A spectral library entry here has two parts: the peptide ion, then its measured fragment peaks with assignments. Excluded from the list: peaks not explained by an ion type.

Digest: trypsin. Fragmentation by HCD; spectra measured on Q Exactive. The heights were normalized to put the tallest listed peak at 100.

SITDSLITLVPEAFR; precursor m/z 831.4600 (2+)
(173.132 19) = a2
(175.122 4) = y1
(201.127 15) = b2
(284.164 3) = b3-H2O
(286.103 7) = int(TDS-H2O)
(298.140 4) = int(PEA)
(302.172 4) = b3
(304.114 9) = int(TDS)
(393.224 7) = y3
(399.187 12) = b4-H2O
(417.199 11) = b4
(486.219 17) = b5-H2O
(504.229 8) = b5
(589.320 5) = a6
(599.303 20) = b6-H2O
(602.296 4) = y5-NH3
(617.312 9) = b6
(619.320 87) = y5
(712.387 7) = b7-H2O
(718.388 59) = y6
(730.396 6) = b7
(813.437 9) = b8-H2O
(926.525 4) = b9-H2O
(932.520 100) = y8
(1045.604 70) = y9
(1158.690 14) = y10
(1228.707 3) = y11-NH3
(1245.729 8) = y11
(1360.740 7) = y12
(1461.799 7) = y13
Confidence: 99%

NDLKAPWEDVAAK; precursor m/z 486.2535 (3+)
(102.055 31) = E immonium
(129.102 93) = y1-H2O
(130.086 21) = y1-NH3
(147.113 39) = y1
(159.092 73) = W immonium
(200.139 12) = y2-H2O
(201.123 47) = y2-NH3
(202.082 29) = a2
(218.150 34) = y2
(229.118 11) = int(DL)
(230.077 37) = b2
(242.150 20) = int(VAA)
(242.187 19) = int(LK)
(284.141 18) = int(PW)
(289.186 46) = y3
(326.135 11) = b3-NH3
(388.255 37) = y4
(428.248 14) = int(DLKA)
(458.232 46) = y8^2
(503.283 98) = y5
(525.269 13) = b5-NH3
(528.207 11) = int(PWED)
(542.292 14) = b5
(557.800 39) = y10^2
(632.325 100) = y6
(671.858 21) = y12^2
(818.400 25) = y7
(915.457 61) = y8
(986.493 36) = y9
Confidence: 99%

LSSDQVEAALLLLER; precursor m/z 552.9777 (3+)
(157.134 3) = int(AL-CO)
(173.128 7) = a2
(175.119 19) = y1
(183.113 2) = b2-H2O
(185.129 3) = int(AL)
(199.180 12) = int(LL-CO)
(201.087 2) = int(EA)
(201.123 7) = b2
(227.175 8) = int(LL)
(229.118 2) = int(VE)
(243.134 2) = int(LE)
(244.093 4) = int(DQ)
(265.669 3) = y4^2
(287.134 3) = y2-NH3
(304.162 18) = y2
(322.212 3) = y5^2
(331.126 4) = int(SDQ)
(400.220 2) = y3-NH3
(403.181 2) = b4
(417.246 59) = y3
(430.195 2) = int(SDQV)
(513.229 2) = b5-H2O
(513.303 2) = y4-NH3
(514.218 2) = b5-NH3
(530.330 100) = y4
(531.242 10) = b5
(612.301 3) = b6-H2O
(630.310 9) = b6
(643.414 80) = y5
(741.346 2) = b7-H2O
(756.497 35) = y6
(759.352 12) = b7
(812.376 4) = b8-H2O
(827.536 18) = y7
(830.388 14) = b8
(873.431 2) = a9
(883.416 8) = b9-H2O
(898.573 17) = y8
(901.426 30) = b9
(996.500 4) = b10-H2O
(1014.511 15) = b10
(1027.615 10) = y9
(1127.589 3) = b11
Confidence: 99%